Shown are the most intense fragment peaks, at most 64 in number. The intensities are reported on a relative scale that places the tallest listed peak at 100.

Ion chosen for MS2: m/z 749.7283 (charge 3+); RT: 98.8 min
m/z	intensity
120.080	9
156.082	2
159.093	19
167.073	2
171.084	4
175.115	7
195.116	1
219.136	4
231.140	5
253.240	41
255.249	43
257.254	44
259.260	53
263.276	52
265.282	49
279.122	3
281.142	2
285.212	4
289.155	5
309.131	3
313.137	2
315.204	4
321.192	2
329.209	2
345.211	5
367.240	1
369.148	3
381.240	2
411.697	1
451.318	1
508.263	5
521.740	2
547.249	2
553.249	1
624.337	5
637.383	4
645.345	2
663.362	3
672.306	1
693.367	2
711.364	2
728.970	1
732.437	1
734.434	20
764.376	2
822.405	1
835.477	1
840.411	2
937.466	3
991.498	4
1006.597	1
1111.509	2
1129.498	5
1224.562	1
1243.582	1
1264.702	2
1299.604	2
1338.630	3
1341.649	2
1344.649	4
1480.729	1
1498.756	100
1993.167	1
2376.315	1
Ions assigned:
y(1) +K(tmtpro)	451.318
y(3) +GE	637.383
y(4) +P	734.434
y(5) +T	835.477
b(3) +(tmtpro)-SMT	624.337
b(4) +S	711.364
b(5) +E	840.411
b(8) +SDS	1129.498
b(10) +IG	1299.604
b(5)-H2O	822.405
b(9)-H2O	1224.562
Match: (tmtpro)-SMTSESDSIGLTPGEK(tmtpro) [probable]
Calculated mass: 2246.1597 Da
Intensity explained: 8%
Cleavages seen: 9 of 15
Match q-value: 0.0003
Observed mass: 2246.163 Da
Order taken from the database: S1-T3, S6-S8, I9-G10, G14-E15

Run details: The sample originates from Cricetulus griseus. Sample details: run type: fraction series; strain: CHO-K1 GS; material: cells; extract: tryptic peptides, high pH reversed-phase fraction; fraction: fraction 2. Digestion enzyme: trypsin. The instrument was timsTOF Pro.